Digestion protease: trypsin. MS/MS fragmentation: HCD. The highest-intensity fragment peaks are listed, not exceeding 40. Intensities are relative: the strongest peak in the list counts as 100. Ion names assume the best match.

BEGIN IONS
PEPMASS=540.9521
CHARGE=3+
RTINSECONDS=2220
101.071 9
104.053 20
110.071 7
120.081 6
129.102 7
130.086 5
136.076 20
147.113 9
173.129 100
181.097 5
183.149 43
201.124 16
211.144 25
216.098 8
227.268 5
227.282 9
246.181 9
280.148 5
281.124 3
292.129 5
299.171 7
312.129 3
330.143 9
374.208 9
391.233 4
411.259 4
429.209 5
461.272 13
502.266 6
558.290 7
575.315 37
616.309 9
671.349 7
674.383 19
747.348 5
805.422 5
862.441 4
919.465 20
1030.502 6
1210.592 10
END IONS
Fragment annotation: 147.113 -> y1; 246.181 -> y2; 461.272 -> y4; 575.315 -> y5; 674.383 -> y6; 805.422 -> y7; 862.441 -> y8; 919.465 -> y9; 1210.592 -> y11; 201.124 -> b2; 411.259 -> b4; 129.102 -> y1-H2O; 130.086 -> y1-NH3; 558.290 -> y5-NH3; 1030.502 -> y10-NH3; 173.129 -> a2; 183.149 -> int. LP-CO; 211.144 -> int. LP; 216.098 -> int. SQ; 292.129 -> int. YQ; 312.129 -> int. NSQ-H2O; 330.143 -> int. NSQ; 374.208 -> int. PIY; 429.209 -> int. VNSQ; 502.266 -> int. PIYQ; 616.309 -> int. PIYQGG; 101.071 -> immonium Q; 104.053 -> immonium M; 136.076 -> immonium Y
Proposed sequence: SLPIYQGGMVNSQVK, 50%; SLPLYQGGMVNSQVK, 50%
Precursor neutral mass: 1619.834 Da